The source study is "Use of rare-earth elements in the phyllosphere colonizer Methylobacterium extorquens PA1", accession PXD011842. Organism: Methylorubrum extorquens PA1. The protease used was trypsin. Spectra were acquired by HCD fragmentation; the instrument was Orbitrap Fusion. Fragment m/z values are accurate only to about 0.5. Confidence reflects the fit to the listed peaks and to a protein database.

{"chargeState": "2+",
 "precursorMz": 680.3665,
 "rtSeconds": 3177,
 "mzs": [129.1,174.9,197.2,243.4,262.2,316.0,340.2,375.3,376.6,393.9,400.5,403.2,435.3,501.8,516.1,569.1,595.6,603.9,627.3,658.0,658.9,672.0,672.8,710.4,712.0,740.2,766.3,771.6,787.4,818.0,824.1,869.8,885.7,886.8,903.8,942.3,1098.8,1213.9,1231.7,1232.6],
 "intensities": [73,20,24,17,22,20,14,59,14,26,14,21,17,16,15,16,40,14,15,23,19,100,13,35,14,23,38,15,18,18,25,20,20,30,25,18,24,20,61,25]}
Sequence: KNDVSGWVVLDK, probability 0.99
Modified residues: none | Chemical formula: C61H98N16O19 | Monoisotopic mass: 1358.7194 Da | Backbone bonds with an ion: 8 of 11 | Stretches of unproven order: S5-W7
Fragment ions: 129.1 (y1-H2O) | 243.4 (b2) | 262.2 (y2) | 340.2 (b3-H2O) | 375.3 (y3) | 501.8 (y9(2+)) | 787.4 (b7) | 885.7 (y8-H2O) | 886.8 (b8 or y8-NH3) | 903.8 (y8) | 1098.8 (b10) | 1213.9 (b11) | 1231.7 (y11) | 1232.6 (y11 iso1)